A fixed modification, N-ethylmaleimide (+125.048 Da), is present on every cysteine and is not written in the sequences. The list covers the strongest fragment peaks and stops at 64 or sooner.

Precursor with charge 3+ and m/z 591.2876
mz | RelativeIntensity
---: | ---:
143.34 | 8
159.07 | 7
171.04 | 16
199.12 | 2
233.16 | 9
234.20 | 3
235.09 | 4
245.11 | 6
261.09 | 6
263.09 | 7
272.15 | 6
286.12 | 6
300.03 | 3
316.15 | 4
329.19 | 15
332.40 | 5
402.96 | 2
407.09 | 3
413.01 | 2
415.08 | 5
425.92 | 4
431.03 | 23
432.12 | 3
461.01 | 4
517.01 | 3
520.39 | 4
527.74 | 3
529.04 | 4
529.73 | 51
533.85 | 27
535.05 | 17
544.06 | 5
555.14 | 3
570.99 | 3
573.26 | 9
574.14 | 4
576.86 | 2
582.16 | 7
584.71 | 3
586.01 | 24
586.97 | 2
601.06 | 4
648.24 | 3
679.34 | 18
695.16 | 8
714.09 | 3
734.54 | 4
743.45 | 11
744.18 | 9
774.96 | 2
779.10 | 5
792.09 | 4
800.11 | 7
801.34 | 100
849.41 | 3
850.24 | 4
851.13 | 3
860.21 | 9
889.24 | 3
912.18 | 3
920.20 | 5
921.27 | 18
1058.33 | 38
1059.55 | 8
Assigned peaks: 860.21 y7 | 431.03 y7^2+ | 1058.33 y9 +PT | 529.73 y9^2+ | 586.01 y10^2+ +I | 679.34 y11^2+ +W | 744.18 y12^2+ +E | 801.34 y13^2+ +D | 171.04 b2 +AV | 286.12 b3 +D | 415.08 b4 +E | 601.06 b5 +W | 573.26 a5 | 159.07 Imm-W
First choice: AVDEWIPTPERDTDK [almost certain, 99%]
PTMs: none
Molecular formula: C77H118N20O28
Precursor mass error: -0.8 ppm
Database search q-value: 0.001
Residues the ladder does not order: A1-V2, P7-T8, P9-K15

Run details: Digest: trypsin. Instrument: Orbitrap Fusion Lumos; fragmentation: HCD. Fragment m/z values are accurate only to about 0.5.